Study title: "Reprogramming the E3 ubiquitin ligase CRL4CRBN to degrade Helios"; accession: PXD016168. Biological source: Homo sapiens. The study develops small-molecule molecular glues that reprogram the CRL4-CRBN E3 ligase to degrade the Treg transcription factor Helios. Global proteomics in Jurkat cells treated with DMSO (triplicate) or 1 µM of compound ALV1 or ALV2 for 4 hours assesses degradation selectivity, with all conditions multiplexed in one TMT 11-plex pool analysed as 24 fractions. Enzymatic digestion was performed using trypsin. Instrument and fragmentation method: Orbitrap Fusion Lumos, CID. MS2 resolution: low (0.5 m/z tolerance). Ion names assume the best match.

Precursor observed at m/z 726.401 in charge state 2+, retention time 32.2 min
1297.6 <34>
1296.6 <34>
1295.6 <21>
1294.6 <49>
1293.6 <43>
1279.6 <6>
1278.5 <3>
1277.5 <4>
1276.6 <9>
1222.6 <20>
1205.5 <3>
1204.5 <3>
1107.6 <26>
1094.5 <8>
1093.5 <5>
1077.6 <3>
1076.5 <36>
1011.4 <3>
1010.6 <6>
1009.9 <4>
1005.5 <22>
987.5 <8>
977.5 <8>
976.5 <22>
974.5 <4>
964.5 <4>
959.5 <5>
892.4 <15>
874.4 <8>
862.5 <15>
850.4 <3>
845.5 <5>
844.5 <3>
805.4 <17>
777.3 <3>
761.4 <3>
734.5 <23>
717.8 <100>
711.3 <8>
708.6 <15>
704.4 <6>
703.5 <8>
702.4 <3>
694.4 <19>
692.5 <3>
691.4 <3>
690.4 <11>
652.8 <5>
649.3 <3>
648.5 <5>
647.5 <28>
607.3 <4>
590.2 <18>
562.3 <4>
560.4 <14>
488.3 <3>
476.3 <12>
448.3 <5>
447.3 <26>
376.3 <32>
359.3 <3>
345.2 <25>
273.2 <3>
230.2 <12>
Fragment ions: y1 +K(tmt) at 376.3; y2 +A at 447.3; y3 +L at 560.4; y4 +S at 647.5; y5 +S at 734.5; y6 +Q at 862.5; y7 +N at 976.5; y8 +M at 1107.6; b1 +(tmt)-D at 345.2; b2 +M at 476.3; b3 +N at 590.2; b5 +QS at 805.4; b6 +S at 892.4; b7 +L at 1005.5; b8 +A at 1076.5; y1-NH3 at 359.3; y6-H2O at 844.5; y6-NH3 at 845.5; y7-NH3 at 959.5; b6-H2O at 874.4; b7-H2O at 987.5; a3 at 562.3; a4 at 690.4; a5 at 777.3; prec-H2O^2 at 717.8; y4 13C at 648.5; b8 13C at 1077.6
Call: (tmt)-DMNQSSLAK(tmt) (very strong)
Mods: a TMT 6/10/11-plex tag on the N-terminus and a TMT 6/10/11-plex tag on K9; Molecular formula: C55[13C]8H108N14[15N]2O20S; Monoisotopic mass: 1450.7856 Da; Intensity explained: 57%; Cleavages seen: 8 of 8; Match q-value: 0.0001; Protein: DNA-binding protein SATB1 (SATB1, Q01826); Residues: 199-207